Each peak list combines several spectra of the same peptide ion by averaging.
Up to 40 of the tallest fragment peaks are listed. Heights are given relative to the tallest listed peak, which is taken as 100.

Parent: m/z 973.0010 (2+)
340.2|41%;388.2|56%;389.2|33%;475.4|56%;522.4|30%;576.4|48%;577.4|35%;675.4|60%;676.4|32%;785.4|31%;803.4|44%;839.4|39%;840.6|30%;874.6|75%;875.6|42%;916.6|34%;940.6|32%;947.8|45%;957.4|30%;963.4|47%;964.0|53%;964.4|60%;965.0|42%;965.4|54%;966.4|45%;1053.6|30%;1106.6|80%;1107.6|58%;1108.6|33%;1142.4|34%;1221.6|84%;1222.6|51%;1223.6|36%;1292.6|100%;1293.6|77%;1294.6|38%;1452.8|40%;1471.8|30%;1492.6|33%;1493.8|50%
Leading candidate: IPEISIADMTAQVTSPSGK, 0.99
Mods: none | Explained intensity: 61% | Backbone bonds with an ion: 12 of 18
Marked peaks:
340.2|41% = b_3;388.2|56% = y_4;389.2|33% = ?;475.4|56% = y_5;522.4|30% = b_5-H2O;576.4|48% = y_6;577.4|35% = ?;675.4|60% = y_7;676.4|32% = y_7 13C;785.4|31% = ?;803.4|44% = y_8;839.4|39% = b_8;840.6|30% = ?;874.6|75% = y_9;875.6|42% = y_9 13C;916.6|34% = y_18++;940.6|32% = ?;947.8|45% = ?;957.4|30% = ?;963.4|47% = ?;964.0|53% = ?;964.4|60% = prec-H2O++;965.0|42% = ?;965.4|54% = ?;966.4|45% = ?;1053.6|30% = ?;1106.6|80% = y_11;1107.6|58% = y_11 13C;1108.6|33% = ?;1142.4|34% = ?;1221.6|84% = y_12;1222.6|51% = y_12 13C;1223.6|36% = ?;1292.6|100% = y_13;1293.6|77% = y_13 13C;1294.6|38% = ?;1452.8|40% = b_14-H2O;1471.8|30% = ?;1492.6|33% = y_15;1493.8|50% = ?

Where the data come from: The biological source of the sample is Danio rerio. Method used for fragmentation: CID. Fragments were measured at unit resolution, so match them within 0.5 m/z.